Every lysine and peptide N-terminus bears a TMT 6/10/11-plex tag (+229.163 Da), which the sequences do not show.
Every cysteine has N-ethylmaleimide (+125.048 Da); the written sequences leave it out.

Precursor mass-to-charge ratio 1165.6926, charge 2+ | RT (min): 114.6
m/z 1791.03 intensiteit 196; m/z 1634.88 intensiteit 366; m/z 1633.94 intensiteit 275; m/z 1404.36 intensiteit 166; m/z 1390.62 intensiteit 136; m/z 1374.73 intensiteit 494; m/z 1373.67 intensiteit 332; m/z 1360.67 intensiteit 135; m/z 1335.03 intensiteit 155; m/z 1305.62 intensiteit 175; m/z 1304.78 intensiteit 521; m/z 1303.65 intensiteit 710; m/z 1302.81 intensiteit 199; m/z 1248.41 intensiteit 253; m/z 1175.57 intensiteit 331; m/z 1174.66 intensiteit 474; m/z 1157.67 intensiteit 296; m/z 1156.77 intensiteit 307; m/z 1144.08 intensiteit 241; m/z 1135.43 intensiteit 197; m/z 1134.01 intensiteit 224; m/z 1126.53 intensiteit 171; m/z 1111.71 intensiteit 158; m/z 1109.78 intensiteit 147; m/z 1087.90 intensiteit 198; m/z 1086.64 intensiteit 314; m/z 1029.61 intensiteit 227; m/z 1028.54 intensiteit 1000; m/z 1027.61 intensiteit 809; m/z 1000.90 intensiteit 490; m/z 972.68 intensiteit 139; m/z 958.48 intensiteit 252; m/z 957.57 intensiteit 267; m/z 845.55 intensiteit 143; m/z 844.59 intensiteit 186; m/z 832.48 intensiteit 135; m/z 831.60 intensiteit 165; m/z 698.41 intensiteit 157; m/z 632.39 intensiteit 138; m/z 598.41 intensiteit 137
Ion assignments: 598.41 is b4 | 632.39 is y3 | 831.60 is y5 | 844.59 is b6 | 957.57 is b7 | 1000.90 is y16(2+) | 1027.61 is y7 | 1028.54 is b8 | 1029.61 is b8 13C | 1174.66 is y8 | 1175.57 is y8 13C | 1302.81 is y9 | 1303.65 is b10 | 1304.78 is b10 13C | 1373.67 is y10 | 1633.94 is y12
Leading candidate: TPLGVFLAQFPVAQQQK
Probability: 99%
Elemental formula: C104[13C]8H178N24[15N]2O27
Intensity explained: 55%
Backbone bonds with an ion: 10 of 16
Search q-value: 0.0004
Observed mass: 2329.371 Da
Order not shown by the fragments: P2-G4, P11-V12, A13-Q14, Q15-K17

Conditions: The sample was obtained from Mus musculus. enzyme=trypsin. MS/MS on LTQ Orbitrap Velos, fragmentation by CID. Fragment masses are of low resolution, good to about 0.5 m/z.